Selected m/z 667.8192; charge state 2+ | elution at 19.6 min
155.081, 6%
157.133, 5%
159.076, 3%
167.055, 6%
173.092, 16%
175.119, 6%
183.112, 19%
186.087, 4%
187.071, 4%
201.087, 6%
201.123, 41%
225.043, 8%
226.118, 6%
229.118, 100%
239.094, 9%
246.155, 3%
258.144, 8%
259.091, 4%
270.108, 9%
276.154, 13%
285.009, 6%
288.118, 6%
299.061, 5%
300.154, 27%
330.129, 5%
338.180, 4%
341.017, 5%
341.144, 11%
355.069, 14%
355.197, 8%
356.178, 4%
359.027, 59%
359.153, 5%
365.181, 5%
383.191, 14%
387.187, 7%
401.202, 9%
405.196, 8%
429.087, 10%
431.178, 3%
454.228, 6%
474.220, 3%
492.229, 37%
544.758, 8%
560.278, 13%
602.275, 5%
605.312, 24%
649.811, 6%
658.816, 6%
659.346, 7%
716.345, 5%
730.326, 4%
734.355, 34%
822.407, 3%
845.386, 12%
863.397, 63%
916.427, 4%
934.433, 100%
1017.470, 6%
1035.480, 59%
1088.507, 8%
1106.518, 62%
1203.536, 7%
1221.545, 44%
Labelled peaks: 276.15 is y2; 405.20 is y3; 492.23 is y4; 605.31 is y5; 734.36 is y6; 863.40 is y7; 934.43 is y8; 1035.48 is y9; 1106.52 is y10; 1221.55 is y11; 229.12 is b2; 300.15 is b3; 401.20 is b4; 730.33 is b7; 258.14 is y2-H2O; 387.19 is y3-H2O; 474.22 is y4-H2O; 716.35 is y6-H2O; 845.39 is y7-H2O; 916.43 is y8-H2O; 1017.47 is y9-H2O; 1088.51 is y10-H2O; 544.76 is y10-H2O++; 1203.54 is y11-H2O; 602.28 is y11-H2O++; 383.19 is b4-H2O; 454.23 is b5-H2O; 201.12 is a2; 658.82 is parent-H2O++; 155.08 is int AT-H2O; 159.08 is int DA-CO; 173.09 is int AT; 187.07 is int DA; 201.09 is int AE; 259.09 is int EE; 270.11 is int DAT-H2O; 288.12 is int DAT; 330.13 is int AEE; 359.15 is int DATA; 431.18 is int TAEE
Interpretation: LDATAEELSEEK
Confidence: high, 99%
Lower-ranked matches: none found
Molecular formula: C55H91N13O25
Calculated mass: 1333.6249 Da
Explained intensity: 78%
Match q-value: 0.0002
Precursor neutral mass: 1333.624 Da
Order taken from the database: E11-K12

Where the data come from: The sample derives from Nicotiana benthamiana. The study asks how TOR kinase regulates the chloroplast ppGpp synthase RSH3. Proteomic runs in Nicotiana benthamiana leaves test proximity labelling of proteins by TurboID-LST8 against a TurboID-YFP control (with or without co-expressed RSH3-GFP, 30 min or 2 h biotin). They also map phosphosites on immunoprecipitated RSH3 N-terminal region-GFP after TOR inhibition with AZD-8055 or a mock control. Sample details: material: leaf; treatment: biotin labelling; time: 30 min; extract: streptavidin enrichment of biotinylated proteins. Cleavage enzyme: trypsin. Fragmentation by HCD; spectra measured on Q Exactive.